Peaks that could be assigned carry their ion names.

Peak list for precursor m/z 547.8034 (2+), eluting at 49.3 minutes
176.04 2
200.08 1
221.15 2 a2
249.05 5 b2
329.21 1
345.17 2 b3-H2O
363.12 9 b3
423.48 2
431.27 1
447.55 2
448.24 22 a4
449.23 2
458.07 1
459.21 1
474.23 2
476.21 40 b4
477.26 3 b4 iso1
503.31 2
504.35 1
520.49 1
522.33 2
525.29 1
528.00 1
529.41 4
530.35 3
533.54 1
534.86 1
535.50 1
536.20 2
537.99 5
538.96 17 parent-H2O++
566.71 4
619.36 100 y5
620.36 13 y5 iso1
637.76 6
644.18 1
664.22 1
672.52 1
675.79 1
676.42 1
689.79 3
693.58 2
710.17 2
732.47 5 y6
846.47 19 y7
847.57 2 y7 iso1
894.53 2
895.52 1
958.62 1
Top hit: FTNIPVTFR
How sure: 0.99
Modified residues: none; Chemical formula: C52H79N13O13; Monoisotopic mass: 1093.5920 Da; Precursor mass error: +0.2 ppm; Matched intensity: 78%; Bonds covered: 3 of 8; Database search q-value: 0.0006; Measured neutral mass: 1093.592 Da; Order taken from the database: F1-T2, P5-R9

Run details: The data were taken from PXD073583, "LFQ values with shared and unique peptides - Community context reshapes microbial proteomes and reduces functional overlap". Cell pellets sonicated, proteins separated by SDS-PAGE with in-gel digestion, or S-Trap plus basic pH reversed-phase fractionation for pairwise pellets; supernatants enriched with StrataClean beads then gel. C18 nanoLC, CID data-dependent MS/MS on LTQ Orbitrap, Velos Pro or Elite. Recorded for this sample: medium: YCFA medium. The proteins had been digested by trypsin. Precursor fragmentation: CID. Expect fragment mass errors of up to 0.5 m/z.